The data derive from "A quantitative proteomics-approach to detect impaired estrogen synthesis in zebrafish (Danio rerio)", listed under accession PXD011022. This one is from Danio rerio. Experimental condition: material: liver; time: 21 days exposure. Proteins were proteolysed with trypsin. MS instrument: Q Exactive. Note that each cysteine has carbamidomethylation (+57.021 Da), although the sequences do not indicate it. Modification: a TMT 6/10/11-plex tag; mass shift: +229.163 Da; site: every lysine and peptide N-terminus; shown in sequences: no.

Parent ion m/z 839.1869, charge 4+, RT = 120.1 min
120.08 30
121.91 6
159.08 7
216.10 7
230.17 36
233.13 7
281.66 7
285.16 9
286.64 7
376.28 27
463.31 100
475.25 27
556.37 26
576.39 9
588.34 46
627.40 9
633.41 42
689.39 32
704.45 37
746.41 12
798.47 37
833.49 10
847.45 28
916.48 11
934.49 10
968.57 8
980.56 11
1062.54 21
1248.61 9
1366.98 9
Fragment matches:
376.28  y1
463.31  y2
576.39  y3
633.41  y4
704.45  y5
833.49  y6
980.56  y7
475.25  b2
588.34  b3
689.39  b4
746.41  b5
847.45  b6
934.49  b7
1062.54  b8
1248.61  b10
916.48  b7-18
159.08  internal TG
216.10  internal SQ
285.16  internal VAGG
120.08  immonium F
230.17  cleaved tag
What it could be:
1. NMITGTSQADCAVLIVAGGVGEFEAGISK (0.99)
Precursor error: -6.8 ppm; Source protein: Elongation factor 1-alpha (eef1a, Q92005); Organism: Danio rerio; Neutral mass: 3352.718 Da